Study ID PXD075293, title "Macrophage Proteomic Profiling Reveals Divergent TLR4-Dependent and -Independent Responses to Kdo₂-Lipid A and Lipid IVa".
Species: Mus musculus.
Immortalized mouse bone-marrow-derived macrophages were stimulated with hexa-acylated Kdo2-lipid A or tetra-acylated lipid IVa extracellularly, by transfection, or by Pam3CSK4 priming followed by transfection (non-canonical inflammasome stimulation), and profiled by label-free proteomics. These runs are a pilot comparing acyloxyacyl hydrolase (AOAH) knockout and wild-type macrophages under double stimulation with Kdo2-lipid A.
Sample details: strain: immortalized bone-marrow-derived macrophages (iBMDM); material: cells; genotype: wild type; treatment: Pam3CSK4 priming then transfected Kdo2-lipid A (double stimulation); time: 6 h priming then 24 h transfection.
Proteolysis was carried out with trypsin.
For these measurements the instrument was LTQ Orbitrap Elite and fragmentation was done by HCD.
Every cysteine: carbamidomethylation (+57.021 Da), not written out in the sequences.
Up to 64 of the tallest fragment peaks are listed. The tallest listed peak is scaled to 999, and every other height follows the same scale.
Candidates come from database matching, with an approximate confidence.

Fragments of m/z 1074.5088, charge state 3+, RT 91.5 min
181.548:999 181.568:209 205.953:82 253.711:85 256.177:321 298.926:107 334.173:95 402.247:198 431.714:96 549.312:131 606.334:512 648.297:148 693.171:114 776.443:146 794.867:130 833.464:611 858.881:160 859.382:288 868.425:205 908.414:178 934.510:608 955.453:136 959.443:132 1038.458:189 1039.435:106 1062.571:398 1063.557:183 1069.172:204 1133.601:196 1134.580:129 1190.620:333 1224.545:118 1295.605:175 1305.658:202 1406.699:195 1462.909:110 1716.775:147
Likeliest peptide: RVPADQNSSGPDAYEEVTDGAQTGGLGFNLR
Match confidence: 99%
Molecular formula: C135H209N41O51; Calculated mass: 3220.5021 Da; Intensity explained: 66%; Backbone bonds with an ion: 18 of 30; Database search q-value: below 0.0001; Organism: Mus musculus
Peak annotations: 833.464: y8; 934.510: y9; 606.334: y5; 1062.571: y10; 1190.620: y12; 256.177: b2; 859.382: b16 2+ isotope; 868.425: b8; 1305.658: y13; 402.247: y3; 1133.601: y11; 1406.699: y14; 908.414: b17 2+; 1295.605: b13; 858.881: b16 2+; 648.297: b13 2+; 1716.775: b16; 776.443: y7; 955.453: b9; 549.312: y4; 1224.545: b12; 334.173: b6 2+